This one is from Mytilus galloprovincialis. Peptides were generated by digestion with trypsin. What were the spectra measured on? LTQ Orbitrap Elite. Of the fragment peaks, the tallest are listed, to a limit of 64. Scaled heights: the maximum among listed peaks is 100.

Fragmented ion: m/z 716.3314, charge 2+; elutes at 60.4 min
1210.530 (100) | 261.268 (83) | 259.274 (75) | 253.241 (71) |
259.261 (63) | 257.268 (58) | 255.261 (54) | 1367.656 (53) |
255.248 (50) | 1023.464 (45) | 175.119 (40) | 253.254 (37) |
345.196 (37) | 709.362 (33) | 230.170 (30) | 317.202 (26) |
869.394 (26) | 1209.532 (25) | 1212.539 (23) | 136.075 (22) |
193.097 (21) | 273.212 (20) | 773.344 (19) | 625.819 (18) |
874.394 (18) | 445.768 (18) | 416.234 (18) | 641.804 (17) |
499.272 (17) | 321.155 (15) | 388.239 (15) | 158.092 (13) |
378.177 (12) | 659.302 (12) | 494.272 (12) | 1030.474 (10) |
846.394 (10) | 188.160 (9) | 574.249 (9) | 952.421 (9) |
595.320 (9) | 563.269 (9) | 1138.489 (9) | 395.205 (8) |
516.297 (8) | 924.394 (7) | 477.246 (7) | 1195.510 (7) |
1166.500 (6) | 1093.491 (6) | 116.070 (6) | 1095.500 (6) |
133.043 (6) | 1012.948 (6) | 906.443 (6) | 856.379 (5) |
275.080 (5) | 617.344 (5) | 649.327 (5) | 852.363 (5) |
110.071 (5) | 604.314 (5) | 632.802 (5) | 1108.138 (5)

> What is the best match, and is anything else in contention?
[TMT6plex]-DAM[Oxidation]C[Carbamidomethyl]NTVGYR (secure, 99%)

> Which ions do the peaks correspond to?
y9-CH4SO	1023.464
y1	175.119
b1	345.196
y6	709.362
whole tag	230.170
a1	317.202
y7	869.394
imm(Y)	136.075
b5-CH4SO	773.344
b6-CH4SO	874.394
b2	416.234
b3-CH4SO	499.272
y2-NH3	321.155
a2	388.239
y1-NH3	158.092
y3-NH3	378.177
b4-CH4SO	659.302
y4	494.272
y5	595.320
b3	563.269
y3	395.205
y4-NH3	477.246
imm(C(cam))	133.043
y7-NH3	852.363

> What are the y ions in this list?
y1, y3, y4, y5, y6 and y7.